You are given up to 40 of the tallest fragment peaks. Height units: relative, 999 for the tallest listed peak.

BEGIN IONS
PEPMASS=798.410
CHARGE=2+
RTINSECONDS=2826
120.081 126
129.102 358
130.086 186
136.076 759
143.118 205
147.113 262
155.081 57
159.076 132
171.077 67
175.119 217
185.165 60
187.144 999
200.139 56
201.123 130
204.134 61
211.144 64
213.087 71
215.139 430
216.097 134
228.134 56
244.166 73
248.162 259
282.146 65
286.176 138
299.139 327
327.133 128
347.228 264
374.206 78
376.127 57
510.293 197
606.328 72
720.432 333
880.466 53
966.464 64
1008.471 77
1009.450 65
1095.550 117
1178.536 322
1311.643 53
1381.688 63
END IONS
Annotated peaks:
- y(1)-H2O, 129.102
- y(1)-NH3, 130.086
- Y immonium, 136.076
- y(1), 147.113
- internal AS, 159.076
- a(2), 187.144
- internal VT, 201.123
- internal PL, 211.144
- b(2), 215.139
- internal SQ, 216.097
- y(2), 248.162
- b(3), 286.176
- y(3), 347.228
- internal PLY, 374.206
- internal TNC(cam), 376.127
- y(4), 510.293
- y(6), 720.432
- y(7), 880.466
- y(9), 1095.550
- y(12), 1381.688
Leading candidate: TIASQTNC(cam)PLYVTK, 99%
PTMs: carbamidomethylation on C8; Matched intensity: 69%; Bond coverage: 9 of 13; Source protein: Dihydropyrimidinase-related protein 3 (DPYSL3, Q14195); Residues: 241-254; Protein's organism: Homo sapiens; Stretches of unproven order: T1-I2, S4-Q5, T6-N7, P9-L10

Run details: Source species: Homo sapiens. Cryosections lysed in urea/ammonium bicarbonate, reduced, alkylated, trypsin digested; SCX microspin fractionation with KCl step elution (0–500 mM), C18 desalting; nano-LC C18 50 cm 3 h gradient, Q Exactive top10 DDA HCD. The sample: material: lymph node metastasis tissue; clinical group: metastatic melanoma; extract: tryptic peptides, SCX fractionated; method: nano-LC C18, Q Exactive top10 DDA; fraction: SCX fraction 40 mM KCl. The data were collected using HCD fragmentation.